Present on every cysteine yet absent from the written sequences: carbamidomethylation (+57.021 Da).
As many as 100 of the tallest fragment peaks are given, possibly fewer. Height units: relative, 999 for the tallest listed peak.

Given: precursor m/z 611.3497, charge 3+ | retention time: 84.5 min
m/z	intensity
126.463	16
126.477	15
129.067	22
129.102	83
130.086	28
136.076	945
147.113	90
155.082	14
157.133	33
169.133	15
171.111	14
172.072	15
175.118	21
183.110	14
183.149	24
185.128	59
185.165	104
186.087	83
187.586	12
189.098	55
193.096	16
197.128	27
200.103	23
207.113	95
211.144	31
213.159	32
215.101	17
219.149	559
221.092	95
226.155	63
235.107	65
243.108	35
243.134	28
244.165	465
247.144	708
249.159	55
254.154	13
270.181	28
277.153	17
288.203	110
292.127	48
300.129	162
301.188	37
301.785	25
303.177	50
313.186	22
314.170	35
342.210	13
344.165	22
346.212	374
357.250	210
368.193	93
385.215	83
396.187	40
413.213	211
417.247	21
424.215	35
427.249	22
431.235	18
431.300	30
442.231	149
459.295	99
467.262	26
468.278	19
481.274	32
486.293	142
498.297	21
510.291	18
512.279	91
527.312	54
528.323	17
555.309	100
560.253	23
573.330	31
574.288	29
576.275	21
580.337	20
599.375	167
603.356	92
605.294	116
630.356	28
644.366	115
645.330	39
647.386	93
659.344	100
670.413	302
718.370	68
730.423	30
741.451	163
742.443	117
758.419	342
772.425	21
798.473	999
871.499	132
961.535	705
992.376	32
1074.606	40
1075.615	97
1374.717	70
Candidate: VFVIGGGQIYGAALELPK
Assignment confidence: 99%
PTMs: none
Elemental formula: C87H138N20O23
Calculated mass: 1831.0244 Da
Error: +1.6 ppm
Share of listed intensity explained: 74%
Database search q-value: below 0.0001
Taxon: Sordaria macrospora
Neutral mass: 1831.027 Da
Identified fragments:
int(GA)	129.067
y1-H2O	129.102
y1-NH3	130.086
immonium Y	136.076
y1	147.113
int(AL-CO)	157.133
int(IG)	171.111
int(GGG)	172.072
int(LP-CO)	183.149
int(AL)	185.128
int(VI-CO)	185.165
int(GQ)	186.087
int(YG-CO)	193.096
int(GAA)	200.103
int(LP)	211.144
int(VI)	213.159
a2	219.149
int(YG)	221.092
y2-H2O	226.155
int(GGQ)	243.108
int(LE)	243.134
y2	244.165
b2	247.144
int(IY-CO)	249.159
int(VIG)	270.181
int(IY)	277.153
int(YGA)	292.127
int(GGGQ)	300.129
int(GAAL)	313.186
int(ALE)	314.170
b3	346.212
y3	357.250
int(FVIG)	417.247
a4	431.300
b4	459.295
y4-H2O	468.278
y9++	481.274
y4	486.293
y5	599.375
b7	630.356
y6	670.413
a8	730.423
y7	741.451
b8	758.419
y8	798.473
b9	871.499
y9	961.535
y10	1074.606

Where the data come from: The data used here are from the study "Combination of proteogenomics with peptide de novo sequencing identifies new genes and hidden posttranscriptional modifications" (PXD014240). In terms of species, the sample is from Sordaria macrospora. Experimental condition: strain: R19027 (wild type); genotype: wild type; genome: PRJNA391581; material: mycelium; time: 7 days; medium: BMM liquid medium; method: trypsin digestion, pH 8. The peptides result from digestion with trypsin.